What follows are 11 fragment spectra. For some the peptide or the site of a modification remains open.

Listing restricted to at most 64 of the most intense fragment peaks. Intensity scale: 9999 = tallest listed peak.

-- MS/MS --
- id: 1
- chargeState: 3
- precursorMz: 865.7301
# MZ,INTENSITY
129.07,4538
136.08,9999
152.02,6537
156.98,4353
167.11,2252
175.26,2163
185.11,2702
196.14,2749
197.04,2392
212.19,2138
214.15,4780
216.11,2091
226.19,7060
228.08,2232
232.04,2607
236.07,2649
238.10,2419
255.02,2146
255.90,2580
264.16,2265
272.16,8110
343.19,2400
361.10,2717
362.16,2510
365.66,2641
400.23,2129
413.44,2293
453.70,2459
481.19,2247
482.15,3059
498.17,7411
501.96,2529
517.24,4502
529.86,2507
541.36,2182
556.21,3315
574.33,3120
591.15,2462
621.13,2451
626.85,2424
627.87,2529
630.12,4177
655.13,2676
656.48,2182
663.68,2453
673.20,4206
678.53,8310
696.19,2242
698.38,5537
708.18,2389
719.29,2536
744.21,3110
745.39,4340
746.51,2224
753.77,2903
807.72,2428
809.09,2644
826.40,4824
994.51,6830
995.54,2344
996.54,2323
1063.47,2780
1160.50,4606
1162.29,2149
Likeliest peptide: SPASSGSVAPQPSSPPS[Phospho]PAQAEPEPR (0.95)
Monoisotopic mass: 2594.1650 Da; Organism: Mus musculus
Marked peaks:
| m/z | ion |
|---|---|
| 175.26 | y1 |
| 272.16 | y2 |
| 498.17 | y4 |
| 698.38 | y6 |
| 826.40 | y7 |
| 994.51 | y9 |
| 678.53 | y12^2 |
| 185.11 | b2 |
| 343.19 | b4 |
| 574.33 | b7 |
| 673.20 | b8 |
| 744.21 | b9 |
| 621.13 | b14^2 |
| 481.19 | y4-17 |
| 1063.47 | y10-98 |
| 1160.50 | y11-98 |
| 167.11 | b2-18 |
| 238.10 | b3-18 |
| 556.21 | b7-18 |
| 228.08 | a3 |
| 156.98 | a2 or y1-18 |
| 995.54 | y9 iso1 |

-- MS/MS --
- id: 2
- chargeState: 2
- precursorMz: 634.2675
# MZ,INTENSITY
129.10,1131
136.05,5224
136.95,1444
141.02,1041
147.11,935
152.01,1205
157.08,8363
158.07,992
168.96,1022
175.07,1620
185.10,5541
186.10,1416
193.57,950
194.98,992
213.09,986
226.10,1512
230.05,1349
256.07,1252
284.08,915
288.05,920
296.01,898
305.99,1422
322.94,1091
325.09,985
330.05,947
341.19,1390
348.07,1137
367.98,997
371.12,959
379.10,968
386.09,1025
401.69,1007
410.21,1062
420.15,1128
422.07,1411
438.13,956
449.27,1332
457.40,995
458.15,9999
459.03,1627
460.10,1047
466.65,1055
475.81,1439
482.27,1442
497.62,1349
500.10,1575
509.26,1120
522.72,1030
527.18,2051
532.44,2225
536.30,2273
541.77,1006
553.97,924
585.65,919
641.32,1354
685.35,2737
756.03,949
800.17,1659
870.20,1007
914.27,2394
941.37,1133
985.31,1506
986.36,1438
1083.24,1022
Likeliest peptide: ALANDGTS[Phospho]PGER (0.95)
Monoisotopic mass: 1266.5242 Da; Organism: Mus musculus
Marked peaks:
| m/z | ion |
|---|---|
| 175.07 | y1 |
| 458.15 | y4 |
| 1083.24 | y10 |
| 185.10 | b2 |
| 256.07 | b3 |
| 527.18 | y5-98 |
| 685.35 | y7-98 |
| 800.17 | y8-98 |
| 914.27 | y9-98 |
| 985.31 | y10-98 |
| 157.08 | a2 or y1-18 |
| 459.03 | y4 iso1 |

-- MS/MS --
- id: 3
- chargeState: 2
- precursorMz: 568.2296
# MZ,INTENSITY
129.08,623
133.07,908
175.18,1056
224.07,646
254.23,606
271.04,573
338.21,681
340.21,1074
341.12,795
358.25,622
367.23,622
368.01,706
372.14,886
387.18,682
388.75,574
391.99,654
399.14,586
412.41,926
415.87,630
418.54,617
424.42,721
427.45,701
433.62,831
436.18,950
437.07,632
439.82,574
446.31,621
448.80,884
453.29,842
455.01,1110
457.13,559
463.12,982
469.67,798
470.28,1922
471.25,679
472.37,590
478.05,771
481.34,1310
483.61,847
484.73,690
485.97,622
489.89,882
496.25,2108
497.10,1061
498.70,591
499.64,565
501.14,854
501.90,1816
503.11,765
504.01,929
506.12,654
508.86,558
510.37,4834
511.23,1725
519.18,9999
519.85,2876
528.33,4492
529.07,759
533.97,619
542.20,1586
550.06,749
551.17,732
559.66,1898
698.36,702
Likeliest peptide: RNSS[Phospho]DSFSR (0.55) or RNS[Phospho]SDSFSR (0.40)
Organism: Mus musculus
Marked peaks for the first candidate:
| m/z | ion |
|---|---|
| 175.18 | y1 |
| 496.25 | y4 |
| 271.04 | b2 |
| 358.25 | b3 |
| 340.21 | b3-18 |
| 542.20 | b5-98 |
| 129.08 | a1 |
| 481.34 | b8^2 or y8-18^2 |
| 519.18 | prec-98^2 |

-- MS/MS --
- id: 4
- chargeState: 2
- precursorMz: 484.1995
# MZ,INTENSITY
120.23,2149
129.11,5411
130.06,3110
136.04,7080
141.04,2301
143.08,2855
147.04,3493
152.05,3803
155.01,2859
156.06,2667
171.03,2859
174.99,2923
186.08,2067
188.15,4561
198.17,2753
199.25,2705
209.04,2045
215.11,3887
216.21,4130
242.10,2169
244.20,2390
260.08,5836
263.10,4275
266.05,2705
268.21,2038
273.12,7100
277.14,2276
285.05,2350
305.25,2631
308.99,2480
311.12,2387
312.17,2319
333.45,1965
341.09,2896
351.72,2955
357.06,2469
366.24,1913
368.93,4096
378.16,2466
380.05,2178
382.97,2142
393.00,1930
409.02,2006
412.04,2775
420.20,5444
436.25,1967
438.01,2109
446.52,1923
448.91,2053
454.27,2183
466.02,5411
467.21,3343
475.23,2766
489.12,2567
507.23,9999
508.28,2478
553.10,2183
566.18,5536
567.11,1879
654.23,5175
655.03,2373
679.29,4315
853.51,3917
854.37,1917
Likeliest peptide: NTFS[Phospho]FGSK (0.60) or NTFSFGS[Phospho]K (0.35)
Organism: Mus musculus
Marked peaks for the first candidate:
| m/z | ion |
|---|---|
| 147.04 | y1 |
| 853.51 | y7 |
| 216.21 | b2 |
| 129.11 | y1-18 |
| 507.23 | y5-98 |
| 198.17 | b2-18 |
| 188.15 | a2 |
| 475.23 | prec-18^2 |
| 120.23 | Imm-F |
| 508.28 | y5-98 iso1 |
| 854.37 | y7 iso1 |

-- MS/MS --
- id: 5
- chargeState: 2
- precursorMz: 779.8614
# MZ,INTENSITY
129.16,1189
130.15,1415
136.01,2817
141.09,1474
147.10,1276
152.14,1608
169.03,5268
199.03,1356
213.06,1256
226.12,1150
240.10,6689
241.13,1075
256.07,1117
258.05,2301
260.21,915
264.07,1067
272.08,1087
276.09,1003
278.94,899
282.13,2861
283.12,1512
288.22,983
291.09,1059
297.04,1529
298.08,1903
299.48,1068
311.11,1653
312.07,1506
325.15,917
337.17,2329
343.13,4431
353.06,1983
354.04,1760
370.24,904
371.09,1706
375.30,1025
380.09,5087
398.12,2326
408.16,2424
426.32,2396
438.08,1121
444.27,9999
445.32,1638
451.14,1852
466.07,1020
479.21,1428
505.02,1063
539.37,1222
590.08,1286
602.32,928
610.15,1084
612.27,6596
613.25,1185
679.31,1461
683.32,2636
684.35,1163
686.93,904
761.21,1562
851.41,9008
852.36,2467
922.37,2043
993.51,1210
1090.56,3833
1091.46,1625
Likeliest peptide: S[Phospho]ETAPAAPAAPAPAEK (0.98)
Monoisotopic mass: 1557.7076 Da; Organism: Mus musculus
Marked peaks:
| m/z | ion |
|---|---|
| 147.10 | y1 |
| 276.09 | y2 |
| 444.27 | y4 |
| 612.27 | y6 |
| 683.32 | y7 |
| 851.41 | y9 |
| 922.37 | y10 |
| 993.51 | y11 |
| 1090.56 | y12 |
| 297.04 | b2 |
| 398.12 | b3 |
| 129.16 | y1-18 |
| 199.03 | b2-98 |
| 278.94 | b2-18 |
| 380.09 | b3-18 |
| 371.09 | b4-98 |
| 451.14 | b4-18 |
| 610.15 | b7-98 |
| 445.32 | y4 iso1 |
| 613.25 | y6 iso1 |
| 684.35 | y7 iso1 |
| 852.36 | y9 iso1 |
| 1091.46 | y12 iso1 |

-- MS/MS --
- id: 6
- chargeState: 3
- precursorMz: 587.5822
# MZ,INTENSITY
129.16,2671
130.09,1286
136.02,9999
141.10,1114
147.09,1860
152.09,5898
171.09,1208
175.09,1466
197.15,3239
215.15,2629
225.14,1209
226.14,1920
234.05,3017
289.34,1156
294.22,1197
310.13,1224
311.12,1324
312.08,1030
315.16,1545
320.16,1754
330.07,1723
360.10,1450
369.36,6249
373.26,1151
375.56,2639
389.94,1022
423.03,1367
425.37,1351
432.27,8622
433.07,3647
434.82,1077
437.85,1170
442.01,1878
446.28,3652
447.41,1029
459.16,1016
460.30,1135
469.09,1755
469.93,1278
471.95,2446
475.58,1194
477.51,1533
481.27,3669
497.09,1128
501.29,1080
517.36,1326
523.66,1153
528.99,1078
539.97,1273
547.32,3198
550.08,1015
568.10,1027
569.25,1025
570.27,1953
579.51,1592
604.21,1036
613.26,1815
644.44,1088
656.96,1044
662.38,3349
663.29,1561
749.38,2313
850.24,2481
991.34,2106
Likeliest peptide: GS[Phospho]PSGGSTAETSDTASIR (0.45) or GSPSGGS[Phospho]TAETSDTASIR (0.20) or GSPSGGSTAET[Phospho]SDTASIR (0.15) or GSPS[Phospho]GGSTAETSDTASIR (0.10)
Organism: Mus musculus
Marked peaks for the first candidate:
| m/z | ion |
|---|---|
| 175.09 | y1 |
| 446.28 | y4 |
| 547.32 | y5 |
| 662.38 | y6 |
| 749.38 | y7 |
| 481.27 | y9-18^2 |
| 311.12 | b4-98 |
| 613.26 | b8-98 |
| 501.29 | b12-98^2 |
| 197.15 | a2 |
| 447.41 | y4 iso1 |
| 663.29 | y6 iso1 |

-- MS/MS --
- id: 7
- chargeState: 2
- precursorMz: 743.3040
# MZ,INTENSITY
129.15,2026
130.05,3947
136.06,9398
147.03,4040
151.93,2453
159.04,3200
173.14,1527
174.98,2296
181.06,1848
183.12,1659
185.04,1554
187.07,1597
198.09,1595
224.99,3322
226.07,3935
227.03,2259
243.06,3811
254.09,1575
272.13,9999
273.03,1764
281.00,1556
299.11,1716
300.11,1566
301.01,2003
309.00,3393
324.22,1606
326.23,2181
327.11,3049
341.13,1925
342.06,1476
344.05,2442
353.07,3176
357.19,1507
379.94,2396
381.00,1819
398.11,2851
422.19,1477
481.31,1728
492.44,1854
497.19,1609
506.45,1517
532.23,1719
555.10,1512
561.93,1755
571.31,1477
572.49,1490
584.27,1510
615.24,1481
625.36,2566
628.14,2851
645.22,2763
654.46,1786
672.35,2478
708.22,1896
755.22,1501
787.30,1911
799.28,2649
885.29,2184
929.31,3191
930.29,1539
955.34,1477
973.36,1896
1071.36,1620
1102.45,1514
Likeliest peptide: QNTAWDTETS[Phospho]PR (0.95)
Monoisotopic mass: 1484.5933 Da; Organism: Mus musculus
Marked peaks:
| m/z | ion |
|---|---|
| 174.98 | y1 |
| 272.13 | y2 |
| 885.29 | y7 |
| 1071.36 | y8 |
| 243.06 | b2 |
| 344.05 | b3 |
| 254.09 | y2-18 |
| 341.13 | y3-98 |
| 571.31 | y5-98 |
| 672.35 | y6-98 |
| 787.30 | y7-98 |
| 973.36 | y8-98 |
| 224.99 | b2-18 |
| 226.07 | b2-17 |
| 327.11 | b3-17 |
| 398.11 | b4-17 |
| 584.27 | b5-17 |
| 799.28 | b7-18 |
| 929.31 | b8-17 |
| 159.04 | Imm-W |
| 930.29 | b8-17 iso1 |

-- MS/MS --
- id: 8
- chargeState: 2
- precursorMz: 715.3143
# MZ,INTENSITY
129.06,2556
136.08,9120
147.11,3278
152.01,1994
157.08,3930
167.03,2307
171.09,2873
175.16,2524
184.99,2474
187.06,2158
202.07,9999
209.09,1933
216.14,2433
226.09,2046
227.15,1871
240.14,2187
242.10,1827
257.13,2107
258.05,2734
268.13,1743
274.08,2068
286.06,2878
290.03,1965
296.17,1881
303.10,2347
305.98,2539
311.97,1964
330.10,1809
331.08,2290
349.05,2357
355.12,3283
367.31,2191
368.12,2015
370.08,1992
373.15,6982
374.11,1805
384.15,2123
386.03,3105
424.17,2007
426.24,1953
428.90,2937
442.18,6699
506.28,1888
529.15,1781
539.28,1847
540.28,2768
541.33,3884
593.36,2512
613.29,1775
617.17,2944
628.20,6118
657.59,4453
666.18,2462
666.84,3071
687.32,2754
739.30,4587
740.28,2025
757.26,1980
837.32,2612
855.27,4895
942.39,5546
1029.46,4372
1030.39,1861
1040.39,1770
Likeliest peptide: SNTSSVQSVS[Phospho]PEK (0.99)
Monoisotopic mass: 1428.6134 Da; Organism: Mus musculus
Marked peaks:
| m/z | ion |
|---|---|
| 147.11 | y1 |
| 373.15 | y3 |
| 540.28 | y4 |
| 202.07 | b2 |
| 303.10 | b3 |
| 129.06 | y1-18 |
| 258.05 | y2-18 |
| 442.18 | y4-98 |
| 541.33 | y5-98 |
| 628.20 | y6-98 |
| 837.32 | y7-17 |
| 855.27 | y8-98 |
| 942.39 | y9-98 |
| 1029.46 | y10-98 |
| 184.99 | b2-17 |
| 286.06 | b3-17 |
| 687.32 | b7-17 |
| 1040.39 | y9 or b10-17 |
| 374.11 | y3 iso1 |
| 1030.39 | y10-98 iso1 |

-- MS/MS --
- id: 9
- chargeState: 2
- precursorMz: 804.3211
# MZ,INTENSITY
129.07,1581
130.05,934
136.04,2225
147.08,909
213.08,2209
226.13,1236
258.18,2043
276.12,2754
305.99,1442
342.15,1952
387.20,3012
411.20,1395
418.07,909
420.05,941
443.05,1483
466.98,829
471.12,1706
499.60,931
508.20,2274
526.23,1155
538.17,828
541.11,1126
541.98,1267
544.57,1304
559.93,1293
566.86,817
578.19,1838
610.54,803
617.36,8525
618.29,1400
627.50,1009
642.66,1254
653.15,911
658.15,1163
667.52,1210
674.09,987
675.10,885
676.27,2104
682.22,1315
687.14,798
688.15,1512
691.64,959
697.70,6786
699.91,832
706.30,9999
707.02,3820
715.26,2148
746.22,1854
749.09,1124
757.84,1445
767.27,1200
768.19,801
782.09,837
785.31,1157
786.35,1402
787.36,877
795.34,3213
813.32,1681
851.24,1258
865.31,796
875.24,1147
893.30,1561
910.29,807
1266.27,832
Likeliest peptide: RKGSDS[Phospho]S[Phospho]IPDEEK (0.70) or RKGS[Phospho]DS[Phospho]SIPDEEK (0.20) or RKGS[Phospho]DSS[Phospho]IPDEEK (0.10)
Organism: Mus musculus
Marked peaks for the first candidate:
| m/z | ion |
|---|---|
| 147.08 | y1 |
| 276.12 | y2 |
| 617.36 | y5 |
| 1266.27 | y10 |
| 342.15 | b3 |
| 258.18 | y2-18 |
| 387.20 | y3-18 |
| 411.20 | b4-18 |
| 526.23 | b5-18 |
| 893.30 | b8-98 |
| 129.07 | a1 or y1-18 |
| 795.34 | prec-18^2 |
| 618.29 | y5 iso1 |

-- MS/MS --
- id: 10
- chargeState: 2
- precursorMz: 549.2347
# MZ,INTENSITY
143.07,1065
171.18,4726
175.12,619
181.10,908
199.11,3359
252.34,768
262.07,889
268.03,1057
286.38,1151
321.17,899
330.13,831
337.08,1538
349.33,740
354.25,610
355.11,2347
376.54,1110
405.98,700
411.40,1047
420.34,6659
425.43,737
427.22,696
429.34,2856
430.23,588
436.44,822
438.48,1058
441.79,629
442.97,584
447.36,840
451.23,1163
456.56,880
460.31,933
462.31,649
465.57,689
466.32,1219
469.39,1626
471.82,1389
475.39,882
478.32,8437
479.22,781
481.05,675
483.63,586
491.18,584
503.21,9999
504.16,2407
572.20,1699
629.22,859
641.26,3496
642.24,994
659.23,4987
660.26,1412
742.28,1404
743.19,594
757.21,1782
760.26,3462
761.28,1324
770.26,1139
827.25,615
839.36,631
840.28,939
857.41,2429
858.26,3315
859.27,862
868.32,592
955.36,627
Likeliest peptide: AAPTSS[Phospho]PGSSR (0.95)
Monoisotopic mass: 1096.4550 Da; Organism: Mus musculus
Marked peaks:
| m/z | ion |
|---|---|
| 175.12 | y1 |
| 262.07 | y2 |
| 349.33 | y3 |
| 405.98 | y4 |
| 503.21 | y5 |
| 252.34 | y5^2 |
| 757.21 | y7 |
| 858.26 | y8 |
| 955.36 | y9 |
| 478.32 | y9^2 |
| 143.07 | b2 |
| 572.20 | y6-98 |
| 659.23 | y7-98 |
| 330.13 | y7-98^2 |
| 760.26 | y8-98 |
| 840.28 | y8-18 |
| 857.41 | y9-98 |
| 504.16 | y5 iso1 |
| 660.26 | y7-98 iso1 |
| 761.28 | y8-98 iso1 |
| 859.27 | y8 iso1 |

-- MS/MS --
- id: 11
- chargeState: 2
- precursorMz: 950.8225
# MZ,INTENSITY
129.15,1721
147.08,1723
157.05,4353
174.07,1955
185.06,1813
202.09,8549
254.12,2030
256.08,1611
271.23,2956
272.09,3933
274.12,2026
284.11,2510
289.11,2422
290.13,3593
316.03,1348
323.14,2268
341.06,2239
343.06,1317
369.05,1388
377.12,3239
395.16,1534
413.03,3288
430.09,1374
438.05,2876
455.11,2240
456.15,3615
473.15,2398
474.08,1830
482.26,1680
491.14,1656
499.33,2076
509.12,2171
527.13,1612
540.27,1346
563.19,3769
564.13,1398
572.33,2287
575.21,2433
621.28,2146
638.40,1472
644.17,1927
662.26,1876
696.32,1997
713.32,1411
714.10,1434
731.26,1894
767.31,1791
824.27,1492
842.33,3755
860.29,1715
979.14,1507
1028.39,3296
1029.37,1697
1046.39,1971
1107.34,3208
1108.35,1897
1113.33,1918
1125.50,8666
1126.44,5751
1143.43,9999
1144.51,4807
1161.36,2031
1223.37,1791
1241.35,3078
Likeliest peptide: SNSSDAPGEES[Phospho]SS[Phospho]ETEK (0.50) or SNSSDAPGEES[Phospho]S[Phospho]SETEK (0.25) or SNSSDAPGEESS[Phospho]S[Phospho]ETEK (0.15)
Organism: Mus musculus
Marked peaks for the first candidate:
| m/z | ion |
|---|---|
| 147.08 | y1 |
| 377.12 | y3 |
| 202.09 | b2 |
| 289.11 | b3 |
| 491.14 | b5 |
| 129.15 | y1-18 |
| 575.21 | y5-98 |
| 662.26 | y6-98 |
| 1241.35 | y11-98 |
| 185.06 | b2-17 |
| 271.23 | b3-18 |
| 272.09 | b3-17 |
| 473.15 | b5-18 |
| 174.07 | a2 |

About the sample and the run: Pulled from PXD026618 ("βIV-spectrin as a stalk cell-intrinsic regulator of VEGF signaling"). Sample organism: Mus musculus. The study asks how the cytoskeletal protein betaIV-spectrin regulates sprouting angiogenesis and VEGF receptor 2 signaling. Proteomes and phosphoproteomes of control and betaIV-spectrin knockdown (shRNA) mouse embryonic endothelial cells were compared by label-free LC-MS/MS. Acquired on Orbitrap Fusion Lumos. Low-resolution MS/MS; allow 0.5 m/z on fragment masses.